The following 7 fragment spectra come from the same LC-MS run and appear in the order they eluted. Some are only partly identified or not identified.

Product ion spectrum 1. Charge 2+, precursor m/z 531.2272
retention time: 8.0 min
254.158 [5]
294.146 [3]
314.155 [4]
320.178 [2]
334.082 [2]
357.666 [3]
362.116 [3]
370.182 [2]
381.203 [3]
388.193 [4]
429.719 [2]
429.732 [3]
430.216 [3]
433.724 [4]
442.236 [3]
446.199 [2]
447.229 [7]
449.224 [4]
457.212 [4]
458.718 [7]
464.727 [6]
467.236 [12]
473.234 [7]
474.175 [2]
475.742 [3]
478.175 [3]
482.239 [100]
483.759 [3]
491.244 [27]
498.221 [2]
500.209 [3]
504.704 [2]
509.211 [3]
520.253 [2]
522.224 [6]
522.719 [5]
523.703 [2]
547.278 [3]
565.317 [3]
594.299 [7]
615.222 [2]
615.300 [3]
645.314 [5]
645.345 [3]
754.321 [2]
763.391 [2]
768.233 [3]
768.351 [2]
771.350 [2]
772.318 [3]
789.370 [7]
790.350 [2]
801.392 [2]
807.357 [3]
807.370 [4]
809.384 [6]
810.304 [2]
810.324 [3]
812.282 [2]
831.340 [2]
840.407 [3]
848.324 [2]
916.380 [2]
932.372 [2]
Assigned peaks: 447.23 = y4, 594.30 = y5, 848.32 = y7, 615.22 = b5, 807.37 = y8-H3PO4, 370.18 = b4-H3PO4, 645.31 = b6-H3PO4, 789.37 = b8-H3PO4, 482.24 = p-H3PO4^2, 522.22 = p-H2O^2, 522.72 = p-NH3^2
Best hit: RGSS[Phospho]FQSGR (likely, 65%); or RGS[Phospho]SFQSGR (long shot, 30%)
The site of the modification is ambiguous.
Protein: Exocyst complex component 2 (EXOC2, Q96KP1)
Taxon: Homo sapiens
Neutral mass: 1060.440 Da

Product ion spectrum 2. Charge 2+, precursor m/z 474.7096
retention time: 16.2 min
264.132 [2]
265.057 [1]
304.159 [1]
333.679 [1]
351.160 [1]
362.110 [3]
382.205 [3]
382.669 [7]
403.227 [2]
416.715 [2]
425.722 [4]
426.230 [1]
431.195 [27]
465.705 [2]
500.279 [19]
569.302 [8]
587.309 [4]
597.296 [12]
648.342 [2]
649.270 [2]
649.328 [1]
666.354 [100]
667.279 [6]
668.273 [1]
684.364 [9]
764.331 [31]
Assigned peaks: 304.16 = y2, 403.23 = y3, 500.28 = y4, 667.28 = y5, 764.33 = y6, 382.67 = y6^2, 431.20 = y7^2, 569.30 = y5-H3PO4, 649.27 = y5-H2O, 666.35 = y6-H3PO4, 333.68 = y6-H3PO4^2, 382.21 = y7-H3PO4^2, 264.13 = b3-H2O, 351.16 = b4-H3PO4, 425.72 = p-H3PO4^2, 465.71 = p-H2O^2, 265.06 = int. PS[Phospho], 362.11 = int. PPS[Phospho]
Best hit: SPPS[Phospho]PVER (near certain, 99%)
Molecular formula: C37H62N11O16P
Calculated mass: 947.4114 Da
Protein: A-kinase anchor protein 12 (AKAP12, Q02952)
Taxon: Homo sapiens
Neutral mass: 947.405 Da

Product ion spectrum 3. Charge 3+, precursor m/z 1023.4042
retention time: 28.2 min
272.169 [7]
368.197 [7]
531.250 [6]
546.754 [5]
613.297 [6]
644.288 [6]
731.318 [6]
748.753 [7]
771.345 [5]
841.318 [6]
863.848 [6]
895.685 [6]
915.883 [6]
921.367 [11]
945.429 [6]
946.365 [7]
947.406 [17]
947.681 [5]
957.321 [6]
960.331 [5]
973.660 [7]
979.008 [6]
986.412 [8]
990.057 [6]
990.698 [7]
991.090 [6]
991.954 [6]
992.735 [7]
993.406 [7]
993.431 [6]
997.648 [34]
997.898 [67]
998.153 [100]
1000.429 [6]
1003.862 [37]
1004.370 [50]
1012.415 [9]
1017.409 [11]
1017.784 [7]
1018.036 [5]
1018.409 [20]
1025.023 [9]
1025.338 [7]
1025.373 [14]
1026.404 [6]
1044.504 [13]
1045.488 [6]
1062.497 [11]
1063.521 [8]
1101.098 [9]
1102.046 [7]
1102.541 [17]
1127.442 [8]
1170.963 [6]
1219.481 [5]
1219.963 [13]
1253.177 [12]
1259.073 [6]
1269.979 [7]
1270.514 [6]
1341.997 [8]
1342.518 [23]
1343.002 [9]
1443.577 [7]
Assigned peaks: 1018.41 = y7, 1003.86 = y16^2, 1219.48 = y21^2, 1269.98 = y22^2, 1342.00 = y24^2, 1062.50 = b12, 368.20 = b4-H2O, 613.30 = b7-H2O, 771.35 = b9-H2O, 945.43 = b11-H2O, 1044.50 = b12-H2O, 1045.49 = b12-NH3, 1017.41 = p-H2O^3, 1004.37 = y16^2 isotope
Best hit: ANSIGSTSASSVPNTDDEDSDY[Phospho]HQEAYK (toss-up, 40%); or ANSIGSTSASSVPNTDDEDSDYHQEAY[Phospho]K (long shot, 15%)
The site of the modification is ambiguous.
Neutral mass: 3067.191 Da

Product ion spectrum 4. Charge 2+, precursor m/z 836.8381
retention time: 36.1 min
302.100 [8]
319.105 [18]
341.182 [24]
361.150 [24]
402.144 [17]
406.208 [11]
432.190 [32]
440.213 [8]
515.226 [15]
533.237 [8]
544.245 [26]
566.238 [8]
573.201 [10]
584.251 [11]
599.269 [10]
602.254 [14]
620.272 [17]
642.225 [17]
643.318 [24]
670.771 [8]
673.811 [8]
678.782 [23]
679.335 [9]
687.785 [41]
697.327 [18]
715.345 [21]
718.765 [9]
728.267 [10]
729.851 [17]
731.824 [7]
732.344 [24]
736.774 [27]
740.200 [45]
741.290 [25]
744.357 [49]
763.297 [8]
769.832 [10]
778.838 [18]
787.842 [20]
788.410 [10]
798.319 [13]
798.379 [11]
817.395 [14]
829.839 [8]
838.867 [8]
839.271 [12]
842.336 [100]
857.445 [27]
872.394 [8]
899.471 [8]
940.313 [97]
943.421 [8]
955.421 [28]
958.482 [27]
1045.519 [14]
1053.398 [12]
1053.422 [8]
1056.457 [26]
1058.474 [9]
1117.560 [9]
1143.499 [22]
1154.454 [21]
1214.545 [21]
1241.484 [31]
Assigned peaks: 406.21 = y4, 573.20 = y5, 740.20 = y6, 839.27 = y7, 940.31 = y8, 1053.40 = y9, 1154.45 = y10, 1241.48 = y11, 736.77 = y13^2, 361.15 = b3, 432.19 = b4, 620.27 = b6, 642.23 = y6-H3PO4, 741.29 = y7-H3PO4, 842.34 = y8-H3PO4, 955.42 = y9-H3PO4, 1056.46 = y10-H3PO4, 1143.50 = y11-H3PO4, 1214.55 = y12-H3PO4, 687.79 = y13-H3PO4^2, 728.27 = y13-NH3^2, 602.25 = b6-H2O, 715.35 = b7-H2O, 787.84 = p-H3PO4^2, 319.11 = int. C[Carbamidomethyl]AS
Best hit: SLC[Carbamidomethyl]ASTLTVS[Phospho]S[Phospho]GSSR (toss-up, 40%); or SLC[Carbamidomethyl]ASTLTVS[Phospho]SGS[Phospho]SR (long shot, 25%); or SLC[Carbamidomethyl]ASTLTVS[Phospho]SGSS[Phospho]R (long shot, 25%)
The site of the modification is ambiguous.
Protein: Protein WWC3 (WWC3, Q9ULE0)
Taxon: Homo sapiens
Neutral mass: 1671.662 Da

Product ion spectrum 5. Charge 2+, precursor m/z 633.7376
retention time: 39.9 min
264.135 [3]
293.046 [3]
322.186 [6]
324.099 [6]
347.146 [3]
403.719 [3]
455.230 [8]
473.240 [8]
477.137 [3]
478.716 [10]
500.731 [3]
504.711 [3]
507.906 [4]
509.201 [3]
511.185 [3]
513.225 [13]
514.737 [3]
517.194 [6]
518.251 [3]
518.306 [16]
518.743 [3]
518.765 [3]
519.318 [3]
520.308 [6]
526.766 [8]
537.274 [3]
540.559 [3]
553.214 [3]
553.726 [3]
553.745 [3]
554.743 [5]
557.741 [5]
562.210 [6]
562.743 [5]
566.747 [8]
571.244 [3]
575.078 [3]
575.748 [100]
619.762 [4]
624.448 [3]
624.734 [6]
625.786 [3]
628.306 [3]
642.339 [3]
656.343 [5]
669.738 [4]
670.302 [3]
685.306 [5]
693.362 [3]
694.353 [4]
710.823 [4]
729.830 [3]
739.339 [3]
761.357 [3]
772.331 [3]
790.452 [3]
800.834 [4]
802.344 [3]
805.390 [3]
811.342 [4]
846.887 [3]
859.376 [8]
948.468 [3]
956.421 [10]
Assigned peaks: 322.19 = y2, 518.31 = y4, 685.31 = y5, 772.33 = y6, 859.38 = y7, 956.42 = y8, 478.72 = y8^2, 562.21 = y9^2, 513.23 = y9-H3PO4^2, 553.21 = y9-H2O^2, 477.14 = b4-H2O, 624.73 = p-H2O^2
Best hit: [Acetyl]-TS[Phospho]PSSS[Phospho]PVFR (very likely, 95%)
Molecular formula: C48H77N13O23P2
Calculated mass: 1265.4731 Da
Protein: Transient receptor potential cation channel subfamily V member 2 (TRPV2, Q9Y5S1)
Taxon: Homo sapiens
Neutral mass: 1265.461 Da

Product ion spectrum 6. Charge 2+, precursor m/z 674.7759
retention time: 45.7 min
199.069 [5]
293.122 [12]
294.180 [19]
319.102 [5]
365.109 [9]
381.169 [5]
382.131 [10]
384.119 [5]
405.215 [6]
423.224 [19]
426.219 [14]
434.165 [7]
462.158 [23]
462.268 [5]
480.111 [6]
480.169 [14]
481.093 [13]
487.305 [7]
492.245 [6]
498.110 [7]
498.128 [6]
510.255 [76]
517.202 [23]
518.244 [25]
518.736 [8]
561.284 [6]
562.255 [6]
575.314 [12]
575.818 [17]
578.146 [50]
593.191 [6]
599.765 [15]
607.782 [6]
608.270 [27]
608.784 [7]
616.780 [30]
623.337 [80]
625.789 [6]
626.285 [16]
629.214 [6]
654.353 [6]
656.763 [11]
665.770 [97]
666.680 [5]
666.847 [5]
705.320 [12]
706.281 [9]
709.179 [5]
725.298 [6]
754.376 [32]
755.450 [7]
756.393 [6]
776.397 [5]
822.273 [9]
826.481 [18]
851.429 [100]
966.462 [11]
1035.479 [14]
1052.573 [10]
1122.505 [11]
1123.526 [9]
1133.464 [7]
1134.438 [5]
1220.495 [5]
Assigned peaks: 294.18 = y2, 423.22 = y3, 510.26 = y4, 623.34 = y5, 754.38 = y6, 851.43 = y7, 426.22 = y7^2, 966.46 = y8, 1133.46 = y9, 1220.50 = y10, 498.13 = b4, 405.22 = y3-H2O, 492.25 = y4-H2O, 1035.48 = y9-H3PO4, 518.24 = y9-H3PO4^2, 1122.51 = y10-H3PO4, 199.07 = b2-NH3, 480.11 = b4-H2O, 481.09 = b4-NH3, 578.15 = b5-NH3, 709.18 = b6-NH3, 822.27 = b7-NH3, 625.79 = p-H3PO4^2, 665.77 = p-H2O^2
Best hit: QSS[Phospho]DPMLSEFK (very likely, 95%)
Molecular formula: C54H86N13O23PS
Calculated mass: 1347.5418 Da
Protein: Rho guanine nucleotide exchange factor 1 (ARHGEF1, Q92888)
Taxon: Homo sapiens
Neutral mass: 1347.537 Da

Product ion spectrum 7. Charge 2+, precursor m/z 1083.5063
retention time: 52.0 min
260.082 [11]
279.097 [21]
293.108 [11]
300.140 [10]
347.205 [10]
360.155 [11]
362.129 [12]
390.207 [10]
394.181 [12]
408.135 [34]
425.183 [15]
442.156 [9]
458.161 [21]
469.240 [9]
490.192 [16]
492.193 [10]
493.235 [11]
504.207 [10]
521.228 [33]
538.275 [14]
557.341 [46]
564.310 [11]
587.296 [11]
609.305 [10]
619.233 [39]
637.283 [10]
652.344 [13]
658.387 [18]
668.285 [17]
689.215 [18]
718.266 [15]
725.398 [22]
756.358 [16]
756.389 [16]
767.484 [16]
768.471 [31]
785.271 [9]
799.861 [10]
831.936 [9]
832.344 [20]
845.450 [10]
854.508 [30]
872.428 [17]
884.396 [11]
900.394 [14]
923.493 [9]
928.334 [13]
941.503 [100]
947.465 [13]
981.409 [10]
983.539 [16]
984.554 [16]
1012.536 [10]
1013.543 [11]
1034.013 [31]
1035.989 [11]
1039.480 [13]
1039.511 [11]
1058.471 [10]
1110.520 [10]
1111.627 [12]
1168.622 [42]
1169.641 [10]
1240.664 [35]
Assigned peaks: 347.21 = y3, 557.34 = y5, 767.48 = y7, 854.51 = y8, 983.54 = y9, 1111.63 = y10, 1168.62 = y11, 725.40 = y14^2, 293.11 = b2, 845.45 = y16-NH3^2, 362.13 = b3-H3PO4, 490.19 = b4-H3PO4, 619.23 = b5-H3PO4, 900.39 = b8-H3PO4
Best hit: YES[Phospho]QEPLAGQESPLPLATR (near certain, 99%)
Molecular formula: C91H145N24O35P
Calculated mass: 2165.0042 Da
Protein: 182 kDa tankyrase-1-binding protein (TNKS1BP1, Q9C0C2)
Taxon: Homo sapiens
Neutral mass: 2164.998 Da

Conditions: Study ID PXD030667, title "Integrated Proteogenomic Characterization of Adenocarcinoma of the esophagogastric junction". Origin (species): Homo sapiens. The digest was prepared with trypsin. Acquired on autoflex.